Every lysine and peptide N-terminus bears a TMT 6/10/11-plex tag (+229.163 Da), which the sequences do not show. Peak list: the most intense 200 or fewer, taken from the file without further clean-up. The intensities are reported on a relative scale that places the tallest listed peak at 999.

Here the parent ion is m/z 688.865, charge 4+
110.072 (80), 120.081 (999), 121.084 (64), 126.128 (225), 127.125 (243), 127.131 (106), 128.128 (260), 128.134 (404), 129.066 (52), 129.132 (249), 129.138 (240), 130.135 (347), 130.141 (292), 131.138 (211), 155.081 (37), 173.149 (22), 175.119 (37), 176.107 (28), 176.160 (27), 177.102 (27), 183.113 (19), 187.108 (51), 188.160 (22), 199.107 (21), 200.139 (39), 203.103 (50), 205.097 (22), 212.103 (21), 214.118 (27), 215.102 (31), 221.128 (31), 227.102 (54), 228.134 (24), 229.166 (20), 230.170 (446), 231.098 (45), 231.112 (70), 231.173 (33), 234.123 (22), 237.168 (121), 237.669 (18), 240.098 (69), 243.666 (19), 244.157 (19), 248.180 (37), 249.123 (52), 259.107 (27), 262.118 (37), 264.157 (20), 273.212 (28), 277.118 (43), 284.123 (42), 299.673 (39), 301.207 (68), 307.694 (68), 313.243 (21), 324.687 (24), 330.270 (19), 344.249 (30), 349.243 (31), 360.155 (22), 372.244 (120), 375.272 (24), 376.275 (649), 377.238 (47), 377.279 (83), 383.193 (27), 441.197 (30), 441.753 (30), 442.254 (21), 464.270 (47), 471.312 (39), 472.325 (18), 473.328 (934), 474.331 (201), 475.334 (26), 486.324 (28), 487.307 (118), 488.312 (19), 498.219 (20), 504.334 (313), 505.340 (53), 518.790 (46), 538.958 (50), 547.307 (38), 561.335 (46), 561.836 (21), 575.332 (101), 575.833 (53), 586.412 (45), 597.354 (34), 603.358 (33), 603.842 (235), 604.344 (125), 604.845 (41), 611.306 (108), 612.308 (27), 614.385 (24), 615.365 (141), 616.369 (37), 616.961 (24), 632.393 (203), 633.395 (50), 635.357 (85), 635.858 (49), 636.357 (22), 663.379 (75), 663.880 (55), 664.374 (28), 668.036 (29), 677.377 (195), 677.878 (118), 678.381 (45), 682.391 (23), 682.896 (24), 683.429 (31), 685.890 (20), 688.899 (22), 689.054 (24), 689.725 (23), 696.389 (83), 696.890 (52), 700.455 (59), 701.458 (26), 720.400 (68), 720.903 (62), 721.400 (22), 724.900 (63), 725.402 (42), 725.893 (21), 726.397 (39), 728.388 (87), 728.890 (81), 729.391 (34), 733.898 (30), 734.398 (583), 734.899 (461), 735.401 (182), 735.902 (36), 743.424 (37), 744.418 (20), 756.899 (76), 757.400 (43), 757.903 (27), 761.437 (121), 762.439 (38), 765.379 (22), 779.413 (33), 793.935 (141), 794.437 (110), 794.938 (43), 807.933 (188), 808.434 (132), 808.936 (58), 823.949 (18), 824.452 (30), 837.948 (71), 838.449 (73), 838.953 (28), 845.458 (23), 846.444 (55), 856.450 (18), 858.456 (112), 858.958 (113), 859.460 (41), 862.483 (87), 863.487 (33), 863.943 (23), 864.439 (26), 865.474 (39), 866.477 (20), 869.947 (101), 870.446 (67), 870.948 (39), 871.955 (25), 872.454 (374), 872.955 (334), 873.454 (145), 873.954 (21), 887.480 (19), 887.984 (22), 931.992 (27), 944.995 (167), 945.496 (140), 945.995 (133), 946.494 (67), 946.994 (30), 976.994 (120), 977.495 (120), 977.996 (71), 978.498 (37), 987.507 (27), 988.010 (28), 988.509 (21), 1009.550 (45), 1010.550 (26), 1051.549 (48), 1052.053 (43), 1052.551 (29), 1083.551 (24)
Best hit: AAPQREPGLGFNFEFTEQQK
Confidence: high, 99%
Elemental formula: C119[13C]8H192N30[15N]2O36 | Monoisotopic mass: 2751.4386 Da | From protein: Medium-chain specific acyl-CoA dehydrogenase, mitochondrial (ACADM, A0A3Q2H5D7) | Residues: 32-51 | Taxon: Equus caballus | Observed mass: 2751.431 Da
Fragment assignments:
mz,ion
120.081,immonium F
121.084,immonium F iso1
126.128,tag reporter
127.125,tag reporter
127.131,tag reporter
128.128,tag reporter
128.134,tag reporter
129.132,tag reporter
129.138,tag reporter
130.135,tag reporter
130.141,tag reporter
131.138,tag reporter
155.081,int PG
177.102,int GF-CO
199.107,int EP-CO
203.103,int TE-CO
205.097,int GF
221.128,int FT-CO
227.102,int EP
228.134,int GLG
230.170,intact tag
231.098,int TE
231.112,int FT-H2O
231.173,intact tag iso1
234.123,int FN-CO
244.157,y_2-NH3 2+
249.123,int FT
259.107,int FE-H2O
262.118,int FN
273.212,a_1
277.118,int FE
284.123,int EPG
301.207,b_1
344.249,a_2
372.244,b_2
376.275,y_1
377.279,y_1 iso1
441.753,b_6 2+
442.254,b_6 2+ iso1
486.324,y_2-H2O
487.307,y_2-NH3
488.312,y_2-NH3 iso1
504.334,y_2
505.340,y_2 iso1
518.790,b_8 2+
575.332,b_9 2+
575.833,b_9 2+ iso1
597.354,b_4
603.842,b_10 2+
604.344,b_10 2+ iso1
604.845,b_10 2+ iso2
614.385,y_3-H2O
615.365,y_3-NH3
616.369,y_3-NH3 iso1
632.393,y_3
633.395,y_3 iso1
677.377,b_11 2+
677.878,b_11 2+ iso1
678.381,b_11 2+ iso2
734.398,b_12 2+
734.899,b_12 2+ iso1
735.401,b_12 2+ iso2
735.902,b_12 2+ iso3
743.424,y_4-H2O
761.437,y_4
762.439,y_4 iso1
765.379,y_10-NH3 2+
807.933,b_13 2+
808.434,b_13 2+ iso1
808.936,b_13 2+ iso2
845.458,y_5-NH3
862.483,y_5
863.487,y_5 iso1
863.943,b_14-NH3 2+
864.439,b_14-NH3 2+ iso1
865.474,b_6-NH3
866.477,b_6-NH3 iso1
872.454,b_14 2+
872.955,b_14 2+ iso1
873.454,b_14 2+ iso2
873.954,b_14 2+ iso3
987.507,b_16-H2O 2+
988.010,b_16-H2O 2+ iso1
988.509,b_16-H2O 2+ iso2
1009.550,y_6
1010.550,y_6 iso1

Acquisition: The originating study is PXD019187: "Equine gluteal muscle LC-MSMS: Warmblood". Sample species: Equus caballus. Sample conditions: strain: Warmblood; material: gluteus medius muscle; mixed groups: myofibrillar myopathy and control horses in one TMT10 set; extract: RIPA buffer protein extract, tryptic peptides. Digest: trypsin. Mass spectrometer: Q Exactive HF.